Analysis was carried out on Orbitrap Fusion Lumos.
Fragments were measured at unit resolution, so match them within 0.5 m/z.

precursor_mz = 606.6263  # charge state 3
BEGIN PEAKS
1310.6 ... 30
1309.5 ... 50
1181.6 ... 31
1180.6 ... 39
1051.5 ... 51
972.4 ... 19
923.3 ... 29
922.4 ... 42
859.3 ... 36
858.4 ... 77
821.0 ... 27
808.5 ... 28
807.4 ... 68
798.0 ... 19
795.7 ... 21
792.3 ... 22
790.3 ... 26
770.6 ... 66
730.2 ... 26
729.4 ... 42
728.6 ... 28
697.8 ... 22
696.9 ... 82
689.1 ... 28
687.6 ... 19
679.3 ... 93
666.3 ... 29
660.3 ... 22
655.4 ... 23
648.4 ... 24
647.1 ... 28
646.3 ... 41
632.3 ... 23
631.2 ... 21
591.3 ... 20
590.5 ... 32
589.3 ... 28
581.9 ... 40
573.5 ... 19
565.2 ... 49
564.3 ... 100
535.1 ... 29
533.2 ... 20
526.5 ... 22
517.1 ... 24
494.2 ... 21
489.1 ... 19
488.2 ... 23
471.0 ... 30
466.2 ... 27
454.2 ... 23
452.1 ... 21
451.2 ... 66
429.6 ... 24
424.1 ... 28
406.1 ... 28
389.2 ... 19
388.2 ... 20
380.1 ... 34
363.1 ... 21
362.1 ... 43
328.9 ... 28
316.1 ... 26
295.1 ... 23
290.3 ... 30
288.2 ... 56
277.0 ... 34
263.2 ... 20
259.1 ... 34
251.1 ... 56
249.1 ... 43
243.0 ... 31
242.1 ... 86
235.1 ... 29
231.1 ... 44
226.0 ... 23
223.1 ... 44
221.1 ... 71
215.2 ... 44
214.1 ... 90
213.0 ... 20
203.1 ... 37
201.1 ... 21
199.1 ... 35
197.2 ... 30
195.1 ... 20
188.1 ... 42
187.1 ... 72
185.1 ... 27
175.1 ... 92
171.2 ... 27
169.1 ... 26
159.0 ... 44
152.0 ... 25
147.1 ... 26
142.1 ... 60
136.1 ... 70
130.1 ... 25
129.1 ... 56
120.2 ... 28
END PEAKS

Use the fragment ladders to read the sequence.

The precursor m/z of 606.6263 at charge 3+ translates to a neutral mass of 1816.857 Da.

y series from the C-terminal end, starting value H2O + H+ (19.018):
y1 175.1: +156.1 = R
y2 288.2: +113.1 = L/I
y3 451.2: +163.0 = Y
y4 564.3: +113.1 = L/I
y5 679.3: +115.0 = D
y6 807.4: +128.1 = K/Q
y7 922.4: +115.0 = D
y8 1051.5: +129.1 = E
y9 1180.6: +129.1 = E
y10 1309.5: +128.9 = E
Going from the last y ion to the whole peptide (MH+): 508.4 = a gap (residues unknown)

That gives [gap 508.4]EEED(K/Q)DLYLR; these steps do not settle the rest. Read L as L or I.

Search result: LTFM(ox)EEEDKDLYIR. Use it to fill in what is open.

Gap 508.4 -> LTFM(ox) (508.236)
The peptide's calculated mass is 1816.855 Da.

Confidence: confident, 99%
Marked peaks: 564.3 -> y4, 679.3 -> y5, 175.1 -> y1, 187.1 -> a2, 136.1 -> imm Y, 807.4 -> y6, 451.2 -> y3, 288.2 -> y2, 1051.5 -> y8, 1309.5 -> y10, 565.2 -> y4 13C, 362.1 -> b3, 922.4 -> y7, 1180.6 -> y9, 590.5 -> y9^2+, 1181.6 -> y9 13C, 1310.6 -> y10 13C, 923.3 -> y7 13C, 808.5 -> y6 13C, 728.6 -> y11^2+, 655.4 -> y10^2+, 226.0 -> y3^2+, 526.5 -> y8^2+, 452.1 -> y3 13C